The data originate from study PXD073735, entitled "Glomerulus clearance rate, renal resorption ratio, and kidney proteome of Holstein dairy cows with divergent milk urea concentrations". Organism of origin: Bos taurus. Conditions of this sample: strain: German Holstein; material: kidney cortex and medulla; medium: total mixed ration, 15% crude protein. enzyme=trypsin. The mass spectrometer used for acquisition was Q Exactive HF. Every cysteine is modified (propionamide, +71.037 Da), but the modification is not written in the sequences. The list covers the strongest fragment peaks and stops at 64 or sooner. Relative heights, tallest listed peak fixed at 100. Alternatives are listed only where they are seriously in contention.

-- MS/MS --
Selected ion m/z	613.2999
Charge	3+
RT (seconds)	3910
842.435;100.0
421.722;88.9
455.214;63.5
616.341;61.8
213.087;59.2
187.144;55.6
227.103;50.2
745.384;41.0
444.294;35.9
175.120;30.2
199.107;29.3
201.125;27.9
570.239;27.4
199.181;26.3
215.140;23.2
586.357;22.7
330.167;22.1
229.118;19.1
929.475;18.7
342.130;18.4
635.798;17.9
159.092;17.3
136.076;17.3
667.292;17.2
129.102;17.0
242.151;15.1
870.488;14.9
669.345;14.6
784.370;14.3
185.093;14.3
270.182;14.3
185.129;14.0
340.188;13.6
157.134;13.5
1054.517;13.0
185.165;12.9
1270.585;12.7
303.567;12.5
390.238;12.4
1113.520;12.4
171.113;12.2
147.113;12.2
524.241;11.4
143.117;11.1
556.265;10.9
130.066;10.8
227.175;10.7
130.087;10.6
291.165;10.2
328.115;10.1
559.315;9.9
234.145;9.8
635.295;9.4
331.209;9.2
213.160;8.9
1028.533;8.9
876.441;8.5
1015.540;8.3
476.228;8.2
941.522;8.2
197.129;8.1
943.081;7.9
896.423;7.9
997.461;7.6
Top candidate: TLDPELDPDPEGDLGVR
Conf.: high
Modified residues: none | Theoretical neutral mass: 1836.8741 Da | Precursor mass error: +2.0 ppm | Intensity explained: 67% | Backbone bonds with an ion: 12 of 16 | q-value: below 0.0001 | Source protein: Single Ig and TIR domain containing (SIGIRR, A0A3Q1LRV5) | Position in protein: 436-452 | Taxon: Bos taurus
Fragment assignments: int(LG-28) (143.117); int(LG) (171.113); y1 (175.120); int(DP-28) (185.093); a2 (187.144); b2-18 (197.129); int(PE-28) (199.107); int(LD-28) (201.125); int(DP) (213.087); b2 (215.140); int(PE) (227.103); int(LD) (229.118); int(LGV) (270.182); int(DPD) (328.115); b3 (330.167); y3 (331.209); int(PEL) (340.188); int(DPE) (342.130); y8^2 (421.722); y4 (444.294); int(LDPE) (455.214); b5 (556.265); y5 (559.315); y6 (616.341); int(PELDPD) (667.292); b6 (669.345); y7 (745.384); b7 (784.370); y8 (842.435); y10 (1054.517)